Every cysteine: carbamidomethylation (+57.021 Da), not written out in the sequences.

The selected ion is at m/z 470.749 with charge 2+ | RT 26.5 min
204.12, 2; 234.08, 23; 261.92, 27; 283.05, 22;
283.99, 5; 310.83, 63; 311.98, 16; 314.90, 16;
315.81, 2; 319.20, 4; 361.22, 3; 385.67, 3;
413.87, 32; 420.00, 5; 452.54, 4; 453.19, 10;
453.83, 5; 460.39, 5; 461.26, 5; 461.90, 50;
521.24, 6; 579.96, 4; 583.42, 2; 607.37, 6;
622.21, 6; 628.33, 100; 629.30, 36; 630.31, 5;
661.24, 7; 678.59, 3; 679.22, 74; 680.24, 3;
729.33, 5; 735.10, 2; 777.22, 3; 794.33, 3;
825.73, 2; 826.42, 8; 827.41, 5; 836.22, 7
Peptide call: NFGTFQVK, 0.99
Modified residues: none | Elemental formula: C44H65N11O12 | Monoisotopic mass: 939.4814 Da | Matched intensity: 43% | Protein match: Histone family protein DNA-binding protein (Amuc_0281, B2UMR7) | Position in protein: 50-57 | Measured neutral mass: 939.483 Da | Stretches of unproven order: F5-V7
Peak assignments:
y4: 521.24
y5: 622.21
y6: 679.22
y7: 826.42
y7++: 413.87
b2: 261.92
b3: 319.20
b4: 420.00
b7: 794.33
y6-H2O: 661.24
b7-NH3: 777.22
a2: 234.08
prec-H2O++: 461.90
y6 isotope: 680.24
y7 isotope: 827.41

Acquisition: In terms of species, the sample is from Akkermansia muciniphila ATCC BAA-835. Sample conditions: strain: Muc T (ATCC BAA-835); material: cells; genotype: wild type; medium: basal medium with 0.5% purified mucin; time: 15 h. The digesting enzyme was trypsin. Mass spectrometer: LTQ Orbitrap. Fragmentation method: CID. Low-resolution MS/MS; allow 0.5 m/z on fragment masses.